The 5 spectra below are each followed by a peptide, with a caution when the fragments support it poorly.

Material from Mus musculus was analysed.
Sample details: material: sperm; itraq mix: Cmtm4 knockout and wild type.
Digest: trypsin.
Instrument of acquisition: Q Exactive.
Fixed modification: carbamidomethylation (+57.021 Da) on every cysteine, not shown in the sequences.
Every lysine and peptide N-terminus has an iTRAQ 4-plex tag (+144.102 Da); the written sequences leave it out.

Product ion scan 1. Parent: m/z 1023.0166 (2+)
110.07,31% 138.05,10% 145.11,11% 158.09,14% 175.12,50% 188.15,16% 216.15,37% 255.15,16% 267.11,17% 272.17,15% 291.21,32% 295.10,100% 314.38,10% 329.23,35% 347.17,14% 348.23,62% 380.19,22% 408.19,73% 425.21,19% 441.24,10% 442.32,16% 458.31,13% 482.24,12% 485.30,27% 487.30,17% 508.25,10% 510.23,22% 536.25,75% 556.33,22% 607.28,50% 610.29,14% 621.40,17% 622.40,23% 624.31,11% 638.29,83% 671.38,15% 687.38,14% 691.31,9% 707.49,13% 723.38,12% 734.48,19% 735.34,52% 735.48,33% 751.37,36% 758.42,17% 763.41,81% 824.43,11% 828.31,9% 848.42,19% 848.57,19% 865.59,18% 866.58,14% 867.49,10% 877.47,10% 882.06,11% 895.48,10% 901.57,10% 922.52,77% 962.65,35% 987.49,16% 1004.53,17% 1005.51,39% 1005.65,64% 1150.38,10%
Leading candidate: ALLNN[Deamidated]SHYYHMAHGK
Assignment confidence: moderate, 80%
Alternative assignments: ALLN[Deamidated]NSHYYHMAHGK (very weak, 20%)
Species: Mus musculus
Ion assignments, assuming the first:
110.07,31% [imm(H)] 138.05,10% [?] 145.11,11% [intact tag] 158.09,14% [?] 175.12,50% [?] 188.15,16% [a1+] 216.15,37% [b1+] 255.15,16% [?] 267.11,17% [?] 272.17,15% [?] 291.21,32% [y1+] 295.10,100% [?] 314.38,10% [?] 329.23,35% [b2+] 347.17,14% [?] 348.23,62% [y2+] 380.19,22% [?] 408.19,73% [?] 425.21,19% [?] 441.24,10% [?] 442.32,16% [b3+] 458.31,13% [?] 482.24,12% [?] 485.30,27% [y3+] 487.30,17% [?] 508.25,10% [?] 510.23,22% [?] 536.25,75% [?] 556.33,22% [y4+] 607.28,50% [?] 610.29,14% [?] 621.40,17% [?] 622.40,23% [?] 624.31,11% [?] 638.29,83% [?] 671.38,15% [b5+] 687.38,14% [y5+] 691.31,9% [?] 707.49,13% [?] 723.38,12% [?] 734.48,19% [?] 735.34,52% [?] 735.48,33% [?] 751.37,36% [?] 758.42,17% [b6+] 763.41,81% [?] 824.43,11% [y6+] 828.31,9% [?] 848.42,19% [?] 848.57,19% [?] 865.59,18% [?] 866.58,14% [?] 867.49,10% [a7+] 877.47,10% [b7-H2O+] 882.06,11% [?] 895.48,10% [b7+] 901.57,10% [?] 922.52,77% [?] 962.65,35% [?] 987.49,16% [y7+] 1004.53,17% [?] 1005.51,39% [?] 1005.65,64% [?] 1150.38,10% [?]

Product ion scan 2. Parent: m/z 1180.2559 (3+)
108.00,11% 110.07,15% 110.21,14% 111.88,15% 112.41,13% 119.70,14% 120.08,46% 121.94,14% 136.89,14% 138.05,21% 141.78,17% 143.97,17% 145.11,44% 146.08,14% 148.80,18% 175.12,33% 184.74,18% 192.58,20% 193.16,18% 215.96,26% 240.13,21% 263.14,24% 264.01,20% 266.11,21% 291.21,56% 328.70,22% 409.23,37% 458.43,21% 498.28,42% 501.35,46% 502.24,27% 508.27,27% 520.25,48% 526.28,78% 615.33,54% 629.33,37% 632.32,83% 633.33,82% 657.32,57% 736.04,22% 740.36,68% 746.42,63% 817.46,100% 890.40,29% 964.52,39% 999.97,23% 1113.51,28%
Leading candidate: NSSSIIAFAVGGQYVPGN[Deamidated]GFSLIGAHTDSPCLR with an M+1 precursor
Assignment confidence: moderate, 80%
Alternative assignments: NSSSIIAFAVGGQ[Deamidated]YVPGNGFSLIGAHTDSPCLR with an M+1 precursor (very weak, 5%)
Ion assignments, assuming the first:
108.00,11% [?] 110.07,15% [imm(H)] 110.21,14% [?] 111.88,15% [?] 112.41,13% [?] 119.70,14% [?] 120.08,46% [imm(F)] 121.94,14% [?] 136.89,14% [?] 138.05,21% [?] 141.78,17% [?] 143.97,17% [?] 145.11,44% [intact tag] 146.08,14% [?] 148.80,18% [?] 175.12,33% [y1+] 184.74,18% [?] 192.58,20% [?] 193.16,18% [?] 215.96,26% [?] 240.13,21% [?] 263.14,24% [?] 264.01,20% [?] 266.11,21% [?] 291.21,56% [?] 328.70,22% [?] 409.23,37% [?] 458.43,21% [?] 498.28,42% [?] 501.35,46% [?] 502.24,27% [b4-H2O+] 508.27,27% [?] 520.25,48% [b4+] 526.28,78% [?] 615.33,54% [b5-H2O+] 629.33,37% [?] 632.32,83% [y5+] 633.33,82% [b5+] 657.32,57% [?] 736.04,22% [?] 740.36,68% [?] 746.42,63% [b6+] 817.46,100% [b7+] 890.40,29% [?] 964.52,39% [b8+] 999.97,23% [?] 1113.51,28% [y10+]

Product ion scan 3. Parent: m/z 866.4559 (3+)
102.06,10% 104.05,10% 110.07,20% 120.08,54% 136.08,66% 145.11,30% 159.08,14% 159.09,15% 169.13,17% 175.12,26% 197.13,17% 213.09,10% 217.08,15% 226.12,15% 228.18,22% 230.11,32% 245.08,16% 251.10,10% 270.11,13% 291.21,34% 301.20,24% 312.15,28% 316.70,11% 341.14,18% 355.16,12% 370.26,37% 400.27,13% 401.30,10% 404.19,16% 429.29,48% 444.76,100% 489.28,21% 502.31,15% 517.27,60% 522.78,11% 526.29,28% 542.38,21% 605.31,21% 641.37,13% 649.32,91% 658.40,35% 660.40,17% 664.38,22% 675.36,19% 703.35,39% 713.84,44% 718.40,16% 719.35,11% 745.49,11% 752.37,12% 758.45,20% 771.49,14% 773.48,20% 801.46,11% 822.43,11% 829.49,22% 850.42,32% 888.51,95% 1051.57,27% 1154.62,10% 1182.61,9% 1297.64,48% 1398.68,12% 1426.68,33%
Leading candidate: RVPYIDYMDEIASEIGVKPN
Assignment confidence: very strong, 99%
Alternative assignments: none found
Chemical formula: C111[13C]6H185N27[15N]2O35S; Calculated monoisotopic mass: 2596.3451 Da; Species: Mus musculus; Order not shown by the fragments: R1-Y4, I11-E14, G16-V17, P19-N20
Ion assignments:
102.06,10% [imm(E)] 104.05,10% [imm(M)] 110.07,20% [?] 120.08,54% [?] 136.08,66% [imm(Y)] 145.11,30% [intact tag] 159.08,14% [AS internal] 159.09,15% [?] 169.13,17% [VP-CO internal] 175.12,26% [?] 197.13,17% [VP internal] 213.09,10% [y2-NH3+] 217.08,15% [SE internal] 226.12,15% [?] 228.18,22% [?] 230.11,32% [y2+] 245.08,16% [DE internal] 251.10,10% [?] 270.11,13% [?] 291.21,34% [?] 301.20,24% [?] 312.15,28% [?] 316.70,11% [?] 341.14,18% [?] 355.16,12% [?] 370.26,37% [KP internal] 400.27,13% [?] 401.30,10% [?] 404.19,16% [?] 429.29,48% [GVK internal] 444.76,100% [b6++] 489.28,21% [?] 502.31,15% [y3+] 517.27,60% [?] 522.78,11% [?] 526.29,28% [b7++] 542.38,21% [IGVK internal] 605.31,21% [?] 641.37,13% [y5-NH3+] 649.32,91% [b9++] 658.40,35% [y5+] 660.40,17% [b4+] 664.38,22% [?] 675.36,19% [?] 703.35,39% [?] 713.84,44% [b10++] 718.40,16% [?] 719.35,11% [?] 745.49,11% [a5+] 752.37,12% [?] 758.45,20% [?] 771.49,14% [y6+] 773.48,20% [b5+] 801.46,11% [?] 822.43,11% [?] 829.49,22% [?] 850.42,32% [?] 888.51,95% [b6+] 1051.57,27% [b7+] 1154.62,10% [a8+] 1182.61,9% [b8+] 1297.64,48% [b9+] 1398.68,12% [a10+] 1426.68,33% [b10+]

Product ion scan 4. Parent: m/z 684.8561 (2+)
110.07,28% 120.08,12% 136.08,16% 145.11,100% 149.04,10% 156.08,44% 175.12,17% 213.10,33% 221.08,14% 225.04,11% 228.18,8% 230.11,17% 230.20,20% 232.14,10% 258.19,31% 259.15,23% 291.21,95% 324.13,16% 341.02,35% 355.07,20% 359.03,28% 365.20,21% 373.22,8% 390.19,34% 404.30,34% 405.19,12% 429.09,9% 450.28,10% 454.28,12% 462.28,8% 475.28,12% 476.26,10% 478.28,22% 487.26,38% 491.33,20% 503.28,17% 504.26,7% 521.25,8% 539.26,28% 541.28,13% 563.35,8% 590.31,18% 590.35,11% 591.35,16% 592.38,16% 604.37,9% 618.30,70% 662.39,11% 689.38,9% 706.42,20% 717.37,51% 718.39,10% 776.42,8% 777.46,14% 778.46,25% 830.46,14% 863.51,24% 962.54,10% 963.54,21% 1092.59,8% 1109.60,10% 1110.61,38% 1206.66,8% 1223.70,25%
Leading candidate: VENMVIPTQGH
Assignment confidence: very strong, 99%
Alternative assignments: none found
Chemical formula: C56[13C]3H97N16[15N]O18S; Calculated monoisotopic mass: 1367.6989 Da; Species: Mus musculus; Order not shown by the fragments: V1-E2, P7-Q9
Ion assignments:
110.07,28% [imm(H)] 120.08,12% [?] 136.08,16% [?] 145.11,100% [intact tag] 149.04,10% [?] 156.08,44% [y1+] 175.12,17% [?] 213.10,33% [y2+] 221.08,14% [?] 225.04,11% [?] 228.18,8% [?] 230.11,17% [?] 230.20,20% [?] 232.14,10% [?] 258.19,31% [?] 259.15,23% [?] 291.21,95% [?] 324.13,16% [y3-NH3+] 341.02,35% [?] 355.07,20% [?] 359.03,28% [?] 365.20,21% [?] 373.22,8% [b2+] 390.19,34% [?] 404.30,34% [?] 405.19,12% [?] 429.09,9% [?] 450.28,10% [?] 454.28,12% [?] 462.28,8% [?] 475.28,12% [?] 476.26,10% [?] 478.28,22% [?] 487.26,38% [b3+] 491.33,20% [?] 503.28,17% [?] 504.26,7% [?] 521.25,8% [y5-H2O+] 539.26,28% [y5+] 541.28,13% [?] 563.35,8% [?] 590.31,18% [a4+] 590.35,11% [?] 591.35,16% [?] 592.38,16% [?] 604.37,9% [?] 618.30,70% [b4+] 662.39,11% [?] 689.38,9% [a5+] 706.42,20% [?] 717.37,51% [b5+] 718.39,10% [?] 776.42,8% [?] 777.46,14% [?] 778.46,25% [?] 830.46,14% [b6+] 863.51,24% [?] 962.54,10% [?] 963.54,21% [?] 1092.59,8% [?] 1109.60,10% [?] 1110.61,38% [?] 1206.66,8% [?] 1223.70,25% [?]

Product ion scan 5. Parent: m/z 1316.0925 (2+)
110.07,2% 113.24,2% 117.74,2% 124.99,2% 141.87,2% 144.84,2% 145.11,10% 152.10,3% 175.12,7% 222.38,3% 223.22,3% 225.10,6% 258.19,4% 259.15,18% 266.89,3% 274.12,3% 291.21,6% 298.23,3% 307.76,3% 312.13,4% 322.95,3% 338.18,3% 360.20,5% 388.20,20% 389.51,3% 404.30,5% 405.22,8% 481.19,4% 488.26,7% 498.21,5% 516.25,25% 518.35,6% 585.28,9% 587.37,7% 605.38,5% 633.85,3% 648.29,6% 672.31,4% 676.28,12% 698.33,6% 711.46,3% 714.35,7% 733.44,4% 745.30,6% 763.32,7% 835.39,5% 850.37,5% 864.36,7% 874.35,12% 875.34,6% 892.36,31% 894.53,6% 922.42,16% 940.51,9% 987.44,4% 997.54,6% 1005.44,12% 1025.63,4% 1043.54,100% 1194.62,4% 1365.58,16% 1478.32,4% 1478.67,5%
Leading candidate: NEQCSELFIGGAEESHSLCYR with an M+1 precursor
Assignment confidence: very strong, 99%
Alternative assignments: none found
Chemical formula: C107[13C]3H168N31[15N]O39S2; Calculated monoisotopic mass: 2629.1659 Da; Species: Mus musculus; Order not shown by the fragments: G10-E14, S17-L18
Ion assignments:
110.07,2% [imm(H)] 113.24,2% [?] 117.74,2% [?] 124.99,2% [?] 141.87,2% [?] 144.84,2% [?] 145.11,10% [intact tag] 152.10,3% [?] 175.12,7% [y1+] 222.38,3% [?] 223.22,3% [?] 225.10,6% [SH internal] 258.19,4% [?] 259.15,18% [b1+] 266.89,3% [?] 274.12,3% [LC internal] 291.21,6% [?] 298.23,3% [?] 307.76,3% [?] 312.13,4% [SHS internal] 322.95,3% [?] 338.18,3% [y2+] 360.20,5% [a2+] 388.20,20% [b2+] 389.51,3% [?] 404.30,5% [?] 405.22,8% [?] 481.19,4% [y3-NH3+] 488.26,7% [a3+] 498.21,5% [y3+] 516.25,25% [b3+] 518.35,6% [?] 585.28,9% [?] 587.37,7% [?] 605.38,5% [?] 633.85,3% [?] 648.29,6% [a4+] 672.31,4% [?] 676.28,12% [b4+] 698.33,6% [y5+] 711.46,3% [?] 714.35,7% [?] 733.44,4% [?] 745.30,6% [b5-H2O+] 763.32,7% [b5+] 835.39,5% [y6+] 850.37,5% [?] 864.36,7% [a6+] 874.35,12% [b6-H2O+] 875.34,6% [b6-NH3+] 892.36,31% [b6+] 894.53,6% [?] 922.42,16% [y7+] 940.51,9% [?] 987.44,4% [b7-H2O+] 997.54,6% [?] 1005.44,12% [b7+] 1025.63,4% [?] 1043.54,100% [?] 1194.62,4% [?] 1365.58,16% [y12+] 1478.32,4% [?] 1478.67,5% [y13+]